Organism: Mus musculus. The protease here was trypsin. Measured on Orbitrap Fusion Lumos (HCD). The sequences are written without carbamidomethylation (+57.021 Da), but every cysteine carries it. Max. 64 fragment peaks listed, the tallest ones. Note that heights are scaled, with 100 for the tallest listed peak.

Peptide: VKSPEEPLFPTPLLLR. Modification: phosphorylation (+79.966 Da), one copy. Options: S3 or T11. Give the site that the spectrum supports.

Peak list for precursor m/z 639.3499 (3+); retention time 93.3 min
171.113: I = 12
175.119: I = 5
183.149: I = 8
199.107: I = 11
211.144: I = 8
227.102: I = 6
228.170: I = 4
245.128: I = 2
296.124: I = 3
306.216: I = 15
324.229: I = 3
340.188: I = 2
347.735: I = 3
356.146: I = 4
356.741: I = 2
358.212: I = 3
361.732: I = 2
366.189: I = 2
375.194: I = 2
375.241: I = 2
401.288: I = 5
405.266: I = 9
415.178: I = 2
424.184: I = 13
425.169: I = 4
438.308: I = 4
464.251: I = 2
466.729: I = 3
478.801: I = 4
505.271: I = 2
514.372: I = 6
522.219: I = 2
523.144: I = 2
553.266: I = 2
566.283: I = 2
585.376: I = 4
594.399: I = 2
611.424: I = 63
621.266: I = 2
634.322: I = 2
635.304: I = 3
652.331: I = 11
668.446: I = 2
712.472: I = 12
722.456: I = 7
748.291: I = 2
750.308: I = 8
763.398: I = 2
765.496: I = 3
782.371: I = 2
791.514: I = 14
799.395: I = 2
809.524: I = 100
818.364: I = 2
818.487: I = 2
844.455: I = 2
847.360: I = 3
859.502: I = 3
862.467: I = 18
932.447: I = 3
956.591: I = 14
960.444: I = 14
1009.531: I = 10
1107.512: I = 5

The site turns out to be S3: VKS[Phospho]PEEPLFPTPLLLR. The site that agrees with y7 at 809.524, y8 at 956.591 and b8 at 960.444 is S3 and not T11.

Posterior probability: 99%
Fragment assignments: 171.113 PT-CO internal | 175.119 y1 | 199.107 PT internal | 211.144 b2-NH3 | 227.102 PE internal | 228.170 b2 | 245.128 FP internal | 306.216 y5^2 | 324.229 PLL internal | 340.188 EPL internal | 347.735 y6-H2O^2 | 356.146 PEE internal | 356.741 y6^2 | 358.212 PLF internal | 375.194 b7-H3PO4^2 | 401.288 y3 | 405.266 y7^2 | 415.178 b7-H2O^2 | 424.184 b7^2 | 478.801 y8^2 | 505.271 b9-H3PO4^2 | 514.372 y4 | 523.144 S[Phospho]PEE internal | 566.283 PEEPL internal | 594.399 y5-NH3 | 611.424 y5 | 621.266 b5 | 652.331 b6-H3PO4 | 712.472 y6 | 750.308 b6 | 791.514 y7-H2O | 809.524 y7 | 847.360 b7 | 862.467 b8-H3PO4 | 932.447 a8 | 956.591 y8 | 960.444 b8 | 1009.531 b9-H3PO4 | 1107.512 b9